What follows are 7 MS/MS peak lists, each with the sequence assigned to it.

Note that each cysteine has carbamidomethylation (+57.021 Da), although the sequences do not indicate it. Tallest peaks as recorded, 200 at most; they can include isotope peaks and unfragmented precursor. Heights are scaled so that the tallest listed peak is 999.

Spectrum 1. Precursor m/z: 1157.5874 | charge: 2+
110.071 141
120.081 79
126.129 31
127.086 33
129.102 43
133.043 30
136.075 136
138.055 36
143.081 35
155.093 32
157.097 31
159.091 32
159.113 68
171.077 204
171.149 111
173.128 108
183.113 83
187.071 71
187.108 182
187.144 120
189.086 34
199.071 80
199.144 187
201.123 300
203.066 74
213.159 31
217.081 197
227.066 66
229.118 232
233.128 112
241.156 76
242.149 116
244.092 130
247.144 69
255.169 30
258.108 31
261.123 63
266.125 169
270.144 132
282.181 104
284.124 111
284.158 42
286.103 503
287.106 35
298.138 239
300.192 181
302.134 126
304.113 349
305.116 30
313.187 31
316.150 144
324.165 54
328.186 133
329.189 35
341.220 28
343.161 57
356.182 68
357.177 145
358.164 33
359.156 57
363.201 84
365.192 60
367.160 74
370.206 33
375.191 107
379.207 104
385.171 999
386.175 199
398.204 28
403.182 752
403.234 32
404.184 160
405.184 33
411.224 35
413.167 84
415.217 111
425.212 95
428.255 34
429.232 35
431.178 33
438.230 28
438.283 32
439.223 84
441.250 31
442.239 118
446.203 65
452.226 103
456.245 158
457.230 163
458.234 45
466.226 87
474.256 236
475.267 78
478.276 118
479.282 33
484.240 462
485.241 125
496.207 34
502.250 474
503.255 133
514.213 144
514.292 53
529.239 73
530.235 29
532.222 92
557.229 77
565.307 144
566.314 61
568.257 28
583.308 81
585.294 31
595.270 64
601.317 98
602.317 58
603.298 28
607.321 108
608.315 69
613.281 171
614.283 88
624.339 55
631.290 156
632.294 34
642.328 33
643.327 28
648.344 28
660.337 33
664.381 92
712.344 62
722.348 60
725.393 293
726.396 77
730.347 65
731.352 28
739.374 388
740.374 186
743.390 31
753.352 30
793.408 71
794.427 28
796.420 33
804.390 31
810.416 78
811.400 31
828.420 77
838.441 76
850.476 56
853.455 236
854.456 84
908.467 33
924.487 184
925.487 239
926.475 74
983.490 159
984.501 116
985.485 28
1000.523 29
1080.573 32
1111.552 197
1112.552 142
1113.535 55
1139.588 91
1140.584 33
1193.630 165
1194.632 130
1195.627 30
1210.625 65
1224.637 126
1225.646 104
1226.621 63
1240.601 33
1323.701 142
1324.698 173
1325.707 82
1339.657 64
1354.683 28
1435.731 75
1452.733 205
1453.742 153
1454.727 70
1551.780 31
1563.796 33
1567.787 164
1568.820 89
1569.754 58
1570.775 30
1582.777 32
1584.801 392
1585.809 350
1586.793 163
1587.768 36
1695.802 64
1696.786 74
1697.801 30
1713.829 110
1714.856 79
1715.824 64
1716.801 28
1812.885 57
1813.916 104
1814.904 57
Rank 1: VSDTVVEPYNATLSVHQLVEN
Match probability: 0.99
Formula: C101H160N26O36; Matched intensity: 57%; Backbone bonds with an ion: 11 of 20; Observed mass: 2313.160 Da
Interpreted peaks:
385.17 → b4-H2O
403.18 → b4
286.10 → internal SDT-H2O
502.25 → b5
484.24 → b5-H2O
1584.80 → y14
739.37 → y6
1585.81 → y14 13C
304.11 → internal SDT
201.12 → internal TV
298.14 → internal DTV-H2O
474.26 → y4
229.12 → internal VE
386.18 → b4-H2O 13C
217.08 → internal DT
199.14 → internal VV
740.37 → y6 13C
187.11 → b2
300.19 → internal TVV
1324.70 → y12
266.13 → internal HQ
1193.63 → y11-NH3
1567.79 → y14-NH3
457.23 → y4-NH3
404.18 → b4 13C
456.25 → y4-H2O
316.15 → internal DTV
110.07 → Imm-H
136.08 → Imm-Y
503.26 → b5 13C
328.19 → internal VVE
1194.63 → y11-NH3 13C
244.09 → y2-H2O
302.13 → b3
485.24 → b5-H2O 13C
478.28 → internal VHQL
242.15 → internal QL
233.13 → internal PY-CO
284.12 → b3-H2O
415.22 → internal DTVV
171.15 → internal VV-CO
1713.83 → y15
173.13 → internal TV-CO
379.21 → internal HQL
282.18 → internal TVV-H2O
452.23 → internal SVHQ
601.32 → b6
183.11 → internal TV-H2O
1325.71 → y12 13C
583.31 → b6-H2O
199.07 → internal DT-H2O
838.44 → y7
203.07 → internal SD
159.11 → a2
446.20 → internal PYNA
1210.63 → y11
1695.80 → b16-NH3
261.12 → internal PY
712.34 → b7-H2O
722.35 → y6-NH3
365.19 → internal VHQ
602.32 → b6 13C
343.16 → y3-H2O
324.17 → internal SVH
458.23 → y4-NH3 13C
429.23 → internal TVVE
287.11 → internal SDT-H2O 13C
329.19 → internal VVE 13C
189.09 → internal DT-CO
405.18 → b4 13C2
479.28 → internal VHQL 13C
660.34 → internal PYNATL
213.16 → internal LV
585.29 → y5-NH3
1195.63 → y11-NH3 13C2
305.12 → internal SDT 13C
341.22 → internal QLV

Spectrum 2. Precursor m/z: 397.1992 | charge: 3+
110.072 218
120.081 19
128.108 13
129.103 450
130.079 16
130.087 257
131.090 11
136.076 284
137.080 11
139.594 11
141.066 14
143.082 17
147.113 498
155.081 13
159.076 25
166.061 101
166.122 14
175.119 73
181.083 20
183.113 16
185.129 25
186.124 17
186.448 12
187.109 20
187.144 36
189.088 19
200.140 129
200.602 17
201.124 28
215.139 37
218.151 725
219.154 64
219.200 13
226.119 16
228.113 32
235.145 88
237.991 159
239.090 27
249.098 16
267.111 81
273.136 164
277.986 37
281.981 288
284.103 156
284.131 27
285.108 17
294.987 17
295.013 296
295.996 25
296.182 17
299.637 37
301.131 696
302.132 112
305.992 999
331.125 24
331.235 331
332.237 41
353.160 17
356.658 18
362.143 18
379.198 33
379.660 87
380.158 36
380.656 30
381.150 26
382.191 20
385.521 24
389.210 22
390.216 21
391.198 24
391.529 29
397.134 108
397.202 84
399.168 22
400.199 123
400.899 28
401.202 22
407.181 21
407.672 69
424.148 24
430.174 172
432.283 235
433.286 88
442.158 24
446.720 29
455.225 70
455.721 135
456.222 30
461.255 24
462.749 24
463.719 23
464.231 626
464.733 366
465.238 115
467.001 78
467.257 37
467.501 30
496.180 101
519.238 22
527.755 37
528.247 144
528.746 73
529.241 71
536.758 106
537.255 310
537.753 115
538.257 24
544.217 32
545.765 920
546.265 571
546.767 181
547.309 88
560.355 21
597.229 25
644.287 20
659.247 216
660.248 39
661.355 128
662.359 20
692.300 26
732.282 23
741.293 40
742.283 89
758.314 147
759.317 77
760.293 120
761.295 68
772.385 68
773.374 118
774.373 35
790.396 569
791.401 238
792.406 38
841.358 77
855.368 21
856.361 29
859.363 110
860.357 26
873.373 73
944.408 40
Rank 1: VYHENDTIAK
Match probability: 0.99
Formula: C52H80N14O18; Matched intensity: 71%; Backbone bonds with an ion: 9 of 9; Observed mass: 1188.576 Da
Interpreted peaks:
545.77 → y9++
218.15 → y2
301.13 → internal YH
464.23 → y8++
546.27 → y9++ 13C
790.40 → y7
147.11 → y1
129.10 → y1-H2O
464.73 → y8++ 13C
331.24 → y3
537.26 → y9-NH3++
136.08 → Imm-Y
130.09 → y1-NH3
791.40 → y7 13C
432.28 → y4
110.07 → Imm-H
546.77 → y9++ 13C2
430.17 → internal YHE
273.14 → internal YH-CO
758.31 → b6
455.72 → y8-NH3++
200.14 → y2-H2O
661.36 → y6
400.20 → b3
773.37 → y7-NH3
465.24 → y8++ 13C2
537.75 → y9-NH3++ 13C
302.13 → internal YH 13C
859.36 → b7
536.76 → y9-H2O++
496.18 → internal HEND
547.31 → y5
433.29 → y4 13C
235.15 → a2
379.66 → b6++
397.20 → parent+++
267.11 → internal HE
841.36 → b7-H2O
759.32 → b6 13C
455.23 → y8-H2O++
772.39 → y7-H2O
219.15 → y2 13C
332.24 → y3 13C
741.29 → b6-NH3
792.41 → y7 13C2
215.14 → internal TI
380.16 → b6++ 13C
187.14 → internal TI-CO
774.37 → y7-NH3 13C
544.22 → internal YHEN
456.22 → y8-NH3++ 13C
380.66 → b6++ 13C2
391.53 → parent-NH3+++
201.12 → y2-NH3
381.15 → internal HEN
185.13 → internal IA
391.20 → parent-H2O+++
331.13 → internal NDT
538.26 → y9-NH3++ 13C2
401.20 → internal DTIA
382.19 → b3-H2O
662.36 → y6 13C
200.60 → b3++
249.10 → internal HE-H2O
166.12 → y3++
131.09 → y1-NH3 13C
137.08 → Imm-Y 13C

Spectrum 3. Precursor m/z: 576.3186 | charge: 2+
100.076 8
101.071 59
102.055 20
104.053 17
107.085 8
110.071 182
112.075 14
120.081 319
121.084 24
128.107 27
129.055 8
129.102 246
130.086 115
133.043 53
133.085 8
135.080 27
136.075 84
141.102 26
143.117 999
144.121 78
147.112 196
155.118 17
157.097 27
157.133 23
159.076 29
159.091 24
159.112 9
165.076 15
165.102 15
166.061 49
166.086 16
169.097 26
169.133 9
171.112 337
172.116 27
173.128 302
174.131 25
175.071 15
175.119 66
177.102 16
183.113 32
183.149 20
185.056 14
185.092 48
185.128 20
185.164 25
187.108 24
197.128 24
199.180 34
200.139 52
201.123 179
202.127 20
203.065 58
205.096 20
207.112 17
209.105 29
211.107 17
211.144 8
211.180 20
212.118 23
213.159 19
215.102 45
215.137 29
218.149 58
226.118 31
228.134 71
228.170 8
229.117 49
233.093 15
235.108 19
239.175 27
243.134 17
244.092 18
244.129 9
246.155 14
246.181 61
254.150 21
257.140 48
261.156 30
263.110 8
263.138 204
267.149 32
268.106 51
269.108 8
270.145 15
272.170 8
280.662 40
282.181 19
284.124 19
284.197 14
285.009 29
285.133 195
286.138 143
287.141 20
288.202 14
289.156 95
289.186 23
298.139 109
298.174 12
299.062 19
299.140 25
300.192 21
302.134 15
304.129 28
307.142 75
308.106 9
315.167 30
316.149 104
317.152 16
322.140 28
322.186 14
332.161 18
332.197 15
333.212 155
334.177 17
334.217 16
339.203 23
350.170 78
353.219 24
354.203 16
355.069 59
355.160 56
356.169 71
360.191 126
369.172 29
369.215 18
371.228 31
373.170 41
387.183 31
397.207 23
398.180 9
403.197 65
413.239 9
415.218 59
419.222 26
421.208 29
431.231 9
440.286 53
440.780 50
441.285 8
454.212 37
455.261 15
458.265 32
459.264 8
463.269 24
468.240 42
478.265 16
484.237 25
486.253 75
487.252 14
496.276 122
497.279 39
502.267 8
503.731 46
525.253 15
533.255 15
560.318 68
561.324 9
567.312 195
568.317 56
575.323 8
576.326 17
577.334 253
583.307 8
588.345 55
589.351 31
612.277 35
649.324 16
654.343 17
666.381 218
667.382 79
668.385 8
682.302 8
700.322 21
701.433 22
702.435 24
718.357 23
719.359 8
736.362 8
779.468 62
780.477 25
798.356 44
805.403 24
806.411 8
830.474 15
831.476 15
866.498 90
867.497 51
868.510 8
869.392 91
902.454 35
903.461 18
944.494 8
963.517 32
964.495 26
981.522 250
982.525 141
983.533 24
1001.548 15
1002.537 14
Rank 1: AVDSLVAYSVK
Match probability: 0.99
Formula: C52H86N12O17; Matched intensity: 45%; Backbone bonds with an ion: 9 of 10; Observed mass: 1150.623 Da
Interpreted peaks:
143.12 → a2
171.11 → b2
981.52 → y9
129.10 → y1-H2O
666.38 → y6
147.11 → y1
567.31 → y5
333.21 → y3
982.53 → y9 13C
496.28 → y4
130.09 → y1-NH3
298.14 → internal DSL-H2O
316.15 → internal DSL
866.50 → y8
136.08 → Imm-Y
667.38 → y6 13C
144.12 → a2 13C
350.17 → internal YSV
486.25 → b5
779.47 → y7
246.18 → y2
415.22 → internal VDSL
355.16 → b4-H2O
568.32 → y5 13C
867.50 → y8 13C
468.24 → b5-H2O
373.17 → b4
497.28 → y4 13C
963.52 → y9-H2O
371.23 → internal SLVA
421.21 → internal VAYS
322.14 → internal AYS
304.13 → internal AYS-H2O
172.12 → b2 13C
964.50 → y9-NH3
299.14 → internal DSL-H2O 13C
780.48 → y7 13C
983.53 → y9 13C2
300.19 → internal SLV
282.18 → internal SLV-H2O
284.12 → internal VDS-H2O
332.16 → internal YSV-H2O
334.18 → internal VAY
478.27 → y4-H2O
334.22 → y3 13C
317.15 → internal DSL 13C
302.13 → internal VDS
284.20 → internal LVA
487.25 → b5 13C
668.39 → y6 13C2
228.17 → y2-H2O

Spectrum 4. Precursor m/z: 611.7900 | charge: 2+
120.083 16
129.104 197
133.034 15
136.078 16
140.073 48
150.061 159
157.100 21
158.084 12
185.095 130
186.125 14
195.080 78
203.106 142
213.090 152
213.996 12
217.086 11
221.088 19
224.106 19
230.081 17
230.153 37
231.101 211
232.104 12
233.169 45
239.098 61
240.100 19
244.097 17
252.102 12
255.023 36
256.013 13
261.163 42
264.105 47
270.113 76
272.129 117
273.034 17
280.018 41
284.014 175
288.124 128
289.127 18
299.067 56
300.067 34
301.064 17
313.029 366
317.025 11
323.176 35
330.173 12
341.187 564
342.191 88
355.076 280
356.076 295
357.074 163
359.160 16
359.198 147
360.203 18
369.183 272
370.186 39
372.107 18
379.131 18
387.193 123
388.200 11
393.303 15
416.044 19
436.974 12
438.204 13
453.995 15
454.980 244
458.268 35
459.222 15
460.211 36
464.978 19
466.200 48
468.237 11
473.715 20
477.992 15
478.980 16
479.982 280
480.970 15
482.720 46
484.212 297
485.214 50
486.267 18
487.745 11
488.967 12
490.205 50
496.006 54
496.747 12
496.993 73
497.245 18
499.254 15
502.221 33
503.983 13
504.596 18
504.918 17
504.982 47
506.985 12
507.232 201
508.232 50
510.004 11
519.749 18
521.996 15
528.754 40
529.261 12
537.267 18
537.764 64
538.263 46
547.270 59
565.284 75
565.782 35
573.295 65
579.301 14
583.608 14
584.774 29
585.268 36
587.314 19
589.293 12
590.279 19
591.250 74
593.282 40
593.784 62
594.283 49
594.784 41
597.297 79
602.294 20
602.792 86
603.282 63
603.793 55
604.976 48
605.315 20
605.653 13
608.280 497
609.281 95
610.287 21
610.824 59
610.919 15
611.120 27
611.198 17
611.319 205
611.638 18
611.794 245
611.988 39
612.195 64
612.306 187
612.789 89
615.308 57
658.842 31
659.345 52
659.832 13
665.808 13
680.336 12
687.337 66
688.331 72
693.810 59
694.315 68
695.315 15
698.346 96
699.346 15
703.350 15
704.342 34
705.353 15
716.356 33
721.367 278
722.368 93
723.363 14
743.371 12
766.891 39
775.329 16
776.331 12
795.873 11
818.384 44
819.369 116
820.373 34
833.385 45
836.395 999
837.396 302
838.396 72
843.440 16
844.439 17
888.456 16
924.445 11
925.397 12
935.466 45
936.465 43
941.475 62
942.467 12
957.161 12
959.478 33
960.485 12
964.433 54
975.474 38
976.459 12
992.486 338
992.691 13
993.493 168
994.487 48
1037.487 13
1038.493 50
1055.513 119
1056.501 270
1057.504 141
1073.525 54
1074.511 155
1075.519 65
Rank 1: ETGVDLTKDNM
Match probability: 0.99
Formula: C49H83N13O21S; Matched intensity: 53%; Backbone bonds with an ion: 10 of 10; Observed mass: 1221.565 Da
Interpreted peaks:
836.40 → y7
608.28 → y5
992.49 → y9
837.40 → y7 13C
484.21 → b5-H2O
721.37 → y6
369.18 → b4-H2O
1056.50 → b10-NH3
611.79 → parent++
231.10 → b2
507.23 → y4
129.10 → internal GV-CO
993.49 → y9 13C
150.06 → y1
213.09 → b2-H2O
359.20 → a4
203.11 → a2
1057.50 → b10-NH3 13C
288.12 → b3
387.19 → b4
1055.51 → b10-H2O
272.13 → internal GVD
819.37 → y7-NH3
698.35 → b7-H2O
609.28 → y5 13C
722.37 → y6 13C
602.79 → parent-H2O++
597.30 → b6-H2O
270.11 → b3-H2O
591.25 → y5-NH3
838.40 → y7 13C2
603.28 → parent-NH3++
941.48 → b9-H2O
547.27 → y10++
615.31 → b6
1073.53 → b10
490.21 → y4-NH3
508.23 → y4 13C
485.21 → b5-H2O 13C
264.11 → y2
935.47 → y8
818.38 → y7-H2O
936.47 → y8 13C
528.75 → b10-NH3++
370.19 → b4-H2O 13C
230.15 → internal TK
458.27 → internal DLTK
820.37 → y7-NH3 13C
704.34 → y6-NH3
959.48 → b9
716.36 → b7
502.22 → b5
157.10 → internal GV
610.29 → y5 13C2
587.31 → a6
379.13 → y3
360.20 → a4 13C
289.13 → b3 13C
537.27 → b10++
230.08 → internal DN
703.35 → y6-H2O
699.35 → b7-H2O 13C
496.75 → y9++
232.10 → b2 13C
960.49 → b9 13C
529.26 → b10-NH3++ 13C
330.17 → internal DLT
388.20 → b4 13C
487.75 → y9-H2O++
468.24 → y8++

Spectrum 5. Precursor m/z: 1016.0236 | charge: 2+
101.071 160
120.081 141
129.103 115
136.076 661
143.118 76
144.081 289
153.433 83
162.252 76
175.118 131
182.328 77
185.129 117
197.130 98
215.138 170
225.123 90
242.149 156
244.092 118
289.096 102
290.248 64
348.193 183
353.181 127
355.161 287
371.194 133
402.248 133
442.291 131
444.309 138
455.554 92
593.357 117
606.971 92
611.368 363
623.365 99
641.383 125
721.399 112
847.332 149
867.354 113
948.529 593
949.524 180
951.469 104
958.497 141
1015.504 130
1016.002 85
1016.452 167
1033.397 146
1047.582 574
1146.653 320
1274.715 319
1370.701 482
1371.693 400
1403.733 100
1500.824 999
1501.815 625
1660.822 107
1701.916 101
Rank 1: EIQCPEQVVGGIYGVLNR
Match probability: 0.99
Formula: C88H143N25O28S; Matched intensity: 57%; Backbone bonds with an ion: 9 of 17; Observed mass: 2030.033 Da
Interpreted peaks:
1500.82 → y14
136.08 → Imm-Y
1501.82 → y14 13C
948.53 → y9
1047.58 → y10
1146.65 → y11
1274.72 → y12
355.16 → internal PEQ
949.52 → y9 13C
215.14 → a2
101.07 → Imm-Q
242.15 → internal IQ
371.19 → b3
402.25 → y3
175.12 → y1
353.18 → b3-H2O
867.35 → b7-H2O
721.40 → y6
1660.82 → y15
289.10 → internal QC
225.12 → b2-H2O

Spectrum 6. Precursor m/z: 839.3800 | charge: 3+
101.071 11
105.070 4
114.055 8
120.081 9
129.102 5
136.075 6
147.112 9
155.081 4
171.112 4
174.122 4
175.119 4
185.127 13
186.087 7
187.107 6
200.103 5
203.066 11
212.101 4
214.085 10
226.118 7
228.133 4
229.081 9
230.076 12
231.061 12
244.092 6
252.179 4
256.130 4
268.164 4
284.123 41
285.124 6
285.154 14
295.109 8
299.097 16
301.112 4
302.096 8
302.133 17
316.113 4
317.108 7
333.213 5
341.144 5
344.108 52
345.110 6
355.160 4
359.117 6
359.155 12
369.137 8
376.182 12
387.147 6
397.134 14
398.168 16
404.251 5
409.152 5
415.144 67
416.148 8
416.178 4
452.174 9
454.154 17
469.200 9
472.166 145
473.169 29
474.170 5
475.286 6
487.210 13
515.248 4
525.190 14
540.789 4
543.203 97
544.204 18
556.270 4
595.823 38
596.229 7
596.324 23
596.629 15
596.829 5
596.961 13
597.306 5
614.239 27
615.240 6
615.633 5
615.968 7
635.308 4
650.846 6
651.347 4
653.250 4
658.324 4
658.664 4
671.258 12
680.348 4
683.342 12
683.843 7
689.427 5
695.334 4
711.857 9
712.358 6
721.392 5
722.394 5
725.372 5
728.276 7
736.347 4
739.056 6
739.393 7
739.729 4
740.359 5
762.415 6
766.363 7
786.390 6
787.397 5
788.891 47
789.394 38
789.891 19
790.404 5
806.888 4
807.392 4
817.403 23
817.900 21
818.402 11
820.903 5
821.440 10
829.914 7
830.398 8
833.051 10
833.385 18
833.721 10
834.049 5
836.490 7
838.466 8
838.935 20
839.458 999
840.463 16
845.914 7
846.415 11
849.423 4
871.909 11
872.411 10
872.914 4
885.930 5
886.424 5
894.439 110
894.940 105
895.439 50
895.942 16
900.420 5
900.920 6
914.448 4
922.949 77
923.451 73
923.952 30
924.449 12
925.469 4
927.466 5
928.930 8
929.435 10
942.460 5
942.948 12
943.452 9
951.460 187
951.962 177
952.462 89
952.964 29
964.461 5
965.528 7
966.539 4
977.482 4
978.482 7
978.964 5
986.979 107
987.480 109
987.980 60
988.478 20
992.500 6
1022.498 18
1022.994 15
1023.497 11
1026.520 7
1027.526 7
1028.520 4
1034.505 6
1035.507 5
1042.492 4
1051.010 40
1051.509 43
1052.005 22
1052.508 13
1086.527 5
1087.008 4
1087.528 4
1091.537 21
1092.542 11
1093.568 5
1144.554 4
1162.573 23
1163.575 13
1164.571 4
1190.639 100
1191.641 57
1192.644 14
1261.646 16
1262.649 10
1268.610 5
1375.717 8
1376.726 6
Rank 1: [Acetyl]-ADDAGAAGGPGGPGGPGMGNRGGFRGGFG
Match probability: 0.90
Formula: C104H154N36O36S; Matched intensity: 14%; Backbone bonds with an ion: 9 of 28; Observed mass: 2515.118 Da
Interpreted peaks:
472.17 → b5
543.20 → b6
415.14 → b4
344.11 → b3
473.17 → b5 13C
614.24 → b7
544.20 → b6 13C
454.15 → b5-H2O
397.13 → b4-H2O
525.19 → b6-H2O
671.26 → b8
229.08 → b2
120.08 → Imm-F
302.10 → internal DDA
114.06 → b1
416.15 → b4 13C
186.09 → internal AGG
596.23 → b7-H2O
728.28 → b9
615.24 → b7 13C
345.11 → b3 13C
244.09 → internal DAG
387.15 → a4
359.12 → internal DDAG
200.10 → internal AGA
474.17 → b5 13C2
653.25 → b8-H2O
1087.01 → y26++
316.11 → a3
212.10 → internal GGP

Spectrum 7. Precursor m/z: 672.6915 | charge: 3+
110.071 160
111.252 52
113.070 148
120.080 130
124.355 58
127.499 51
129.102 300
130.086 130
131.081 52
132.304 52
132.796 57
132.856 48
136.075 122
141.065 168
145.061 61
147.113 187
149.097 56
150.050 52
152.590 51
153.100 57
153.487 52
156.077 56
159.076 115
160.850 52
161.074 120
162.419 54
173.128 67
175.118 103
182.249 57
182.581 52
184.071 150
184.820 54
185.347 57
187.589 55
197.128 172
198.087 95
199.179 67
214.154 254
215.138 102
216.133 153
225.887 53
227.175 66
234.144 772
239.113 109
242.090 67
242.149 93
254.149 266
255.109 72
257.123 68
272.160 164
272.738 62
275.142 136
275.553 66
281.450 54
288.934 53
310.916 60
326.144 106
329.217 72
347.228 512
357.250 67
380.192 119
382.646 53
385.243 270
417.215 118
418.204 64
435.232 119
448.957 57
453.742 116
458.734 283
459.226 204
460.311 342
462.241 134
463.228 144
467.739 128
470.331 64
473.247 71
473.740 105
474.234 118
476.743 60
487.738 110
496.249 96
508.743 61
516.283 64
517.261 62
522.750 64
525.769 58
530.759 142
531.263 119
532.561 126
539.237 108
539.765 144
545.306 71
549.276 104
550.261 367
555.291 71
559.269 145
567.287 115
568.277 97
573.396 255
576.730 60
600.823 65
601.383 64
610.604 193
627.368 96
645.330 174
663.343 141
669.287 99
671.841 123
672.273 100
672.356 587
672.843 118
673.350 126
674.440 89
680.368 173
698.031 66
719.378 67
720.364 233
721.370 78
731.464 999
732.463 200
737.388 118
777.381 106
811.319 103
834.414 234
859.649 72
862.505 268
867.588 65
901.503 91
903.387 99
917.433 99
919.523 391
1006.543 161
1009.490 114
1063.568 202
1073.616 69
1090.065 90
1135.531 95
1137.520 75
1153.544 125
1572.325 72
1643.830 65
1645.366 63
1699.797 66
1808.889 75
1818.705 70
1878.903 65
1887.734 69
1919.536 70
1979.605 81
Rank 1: QLTHSLGGGTGSGMGTLLISK picked at isotope +1
Match probability: 0.90
Formula: C85H147N25O29S; Matched intensity: 59%; Backbone bonds with an ion: 15 of 20; Observed mass: 2015.053 Da (M+1 peak)
Interpreted peaks:
731.46 → y7
234.14 → y2
672.36 → parent+++
347.23 → y3
919.52 → y9
550.26 → b5-NH3
460.31 → y4
129.10 → y1-H2O
385.24 → internal GTLL
862.51 → y8
254.15 → internal GTL-H2O
573.40 → y5
214.15 → a2
834.41 → b9-NH3
720.36 → b7-NH3
1063.57 → y11
732.46 → y7 13C
147.11 → y1
680.37 → b6
197.13 → internal LT-H2O
141.07 → internal GT-H2O
272.16 → internal GTL
1006.54 → y10
110.07 → Imm-H
216.13 → y2-H2O
463.23 → b4-NH3
539.77 → b12-H2O++
663.34 → b6-NH3
275.14 → b5-H2O++
462.24 → b4-H2O
130.09 → y1-NH3
467.74 → b10-H2O++
1153.54 → b13
417.22 → b9-H2O++
737.39 → b7
567.29 → b5
159.08 → internal GT
1009.49 → b11
239.11 → internal TH
326.14 → internal THS
777.38 → b8-NH3
549.28 → b5-H2O
215.14 → internal LT
568.28 → b13-H2O++
496.25 → b11-H2O++
1135.53 → b13-H2O
242.15 → b2
901.50 → y9-H2O
674.44 → y6
721.37 → b7-NH3 13C
329.22 → y3-H2O
199.18 → internal LL-CO
719.38 → b7-H2O
227.18 → internal LL
145.06 → internal GS
476.74 → b10++
131.08 → internal GT-CO

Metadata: Organism: Homo sapiens. Ion dissociation was performed by HCD.